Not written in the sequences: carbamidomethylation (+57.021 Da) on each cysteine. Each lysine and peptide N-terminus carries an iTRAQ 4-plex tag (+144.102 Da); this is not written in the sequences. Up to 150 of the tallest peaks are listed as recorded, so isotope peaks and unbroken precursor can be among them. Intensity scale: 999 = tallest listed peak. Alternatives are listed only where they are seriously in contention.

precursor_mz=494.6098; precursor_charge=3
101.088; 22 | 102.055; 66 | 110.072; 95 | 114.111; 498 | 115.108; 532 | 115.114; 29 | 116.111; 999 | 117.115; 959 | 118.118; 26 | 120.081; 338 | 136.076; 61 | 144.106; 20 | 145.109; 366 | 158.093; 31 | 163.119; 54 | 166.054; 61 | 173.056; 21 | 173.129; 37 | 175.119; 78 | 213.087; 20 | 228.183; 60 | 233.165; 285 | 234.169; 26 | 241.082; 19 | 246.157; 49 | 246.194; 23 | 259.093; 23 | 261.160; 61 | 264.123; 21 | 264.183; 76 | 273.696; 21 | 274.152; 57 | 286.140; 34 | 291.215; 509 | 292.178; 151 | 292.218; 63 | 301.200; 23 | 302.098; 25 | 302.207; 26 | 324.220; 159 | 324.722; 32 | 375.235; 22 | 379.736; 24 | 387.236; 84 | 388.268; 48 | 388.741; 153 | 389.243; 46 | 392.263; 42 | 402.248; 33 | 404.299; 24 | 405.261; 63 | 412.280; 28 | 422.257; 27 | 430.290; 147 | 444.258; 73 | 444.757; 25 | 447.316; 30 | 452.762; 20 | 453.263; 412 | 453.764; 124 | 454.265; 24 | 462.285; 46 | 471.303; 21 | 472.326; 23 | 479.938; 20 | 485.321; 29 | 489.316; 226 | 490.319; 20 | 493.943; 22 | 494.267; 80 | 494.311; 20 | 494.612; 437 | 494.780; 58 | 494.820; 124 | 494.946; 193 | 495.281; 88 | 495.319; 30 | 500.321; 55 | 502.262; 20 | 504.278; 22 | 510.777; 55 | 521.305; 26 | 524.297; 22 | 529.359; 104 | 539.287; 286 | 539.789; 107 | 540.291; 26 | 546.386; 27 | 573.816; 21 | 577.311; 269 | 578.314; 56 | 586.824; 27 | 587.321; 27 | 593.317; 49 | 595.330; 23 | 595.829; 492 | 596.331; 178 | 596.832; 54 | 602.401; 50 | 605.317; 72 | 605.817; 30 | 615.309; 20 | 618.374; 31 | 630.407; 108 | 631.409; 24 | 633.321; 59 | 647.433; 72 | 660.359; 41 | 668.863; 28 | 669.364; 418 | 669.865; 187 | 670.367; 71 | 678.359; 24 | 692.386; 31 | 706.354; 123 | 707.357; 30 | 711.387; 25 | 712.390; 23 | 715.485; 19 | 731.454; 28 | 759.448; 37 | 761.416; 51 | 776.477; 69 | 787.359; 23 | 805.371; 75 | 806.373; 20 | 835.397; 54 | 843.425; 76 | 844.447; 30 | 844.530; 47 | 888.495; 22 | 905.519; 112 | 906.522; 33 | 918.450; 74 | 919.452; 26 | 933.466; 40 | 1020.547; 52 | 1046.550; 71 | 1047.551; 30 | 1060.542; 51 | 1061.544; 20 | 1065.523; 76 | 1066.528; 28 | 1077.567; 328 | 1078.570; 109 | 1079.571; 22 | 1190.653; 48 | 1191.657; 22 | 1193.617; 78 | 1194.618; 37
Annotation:
mz,ion
291.22,y1 +K
447.32,y2 +R
546.39,y3 +V
273.70,y3++
647.43,y4 +T
324.22,y4++
776.48,y5 +E
388.74,y5++
905.52,y6 +E
453.26,y6++
1020.55,y7 +D
510.78,y7++
1077.57,y8 +G
539.29,y8++
1190.65,y9 +L
595.83,y9++
292.18,b1 +F
405.26,b2 +L
462.29,b3 +G
577.31,b4 +D
706.35,b5 +E
835.40,b6 +E
430.29,y2-NH3
529.36,y3-NH3
630.41,y4-NH3
759.45,y5-NH3
379.74,y5-H2O++
888.50,y6-NH3
444.26,y6-H2O++
502.26,y7-NH3++
1060.54,y8-NH3
586.82,y9-H2O++
264.18,a1
678.36,a5
494.61,p+++
173.06,internal GD
241.08,internal EE-H2O
259.09,internal EE
286.14,internal LGD
302.10,internal GDE
102.06,E immonium
120.08,F immonium
145.11,whole tag
114.11,reporter
115.11,reporter
115.11,reporter
116.11,reporter
117.12,reporter
118.12,reporter isotope
292.22,y1 isotope
324.72,y4++ isotope
389.24,y5++ isotope
444.76,y6-H2O++ isotope
453.76,y6++ isotope
454.27,y6++ 2nd isotope
494.95,p+++ isotope
495.28,p+++ 2nd isotope
539.79,y8++ isotope
540.29,y8++ 2nd isotope
578.31,b4 isotope
587.32,y9-H2O++ isotope
596.33,y9++ isotope
596.83,y9++ 2nd isotope
631.41,y4-NH3 isotope
707.36,b5 isotope
906.52,y6 isotope
1061.54,y8-NH3 isotope
1078.57,y8 isotope
1079.57,y8 2nd isotope
1191.66,y9 isotope
Interpretation: FLGDEETVRK 99%
Modifications: only the fixed ones; Bond coverage: 9 of 9; Residues the ladder does not order: none

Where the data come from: Sample: Mus musculus. Experimental condition: material: sperm; itraq mix: Cmtm4 knockout and wild type. Digestion of the proteins employed trypsin. Note that the instrument was Q Exactive.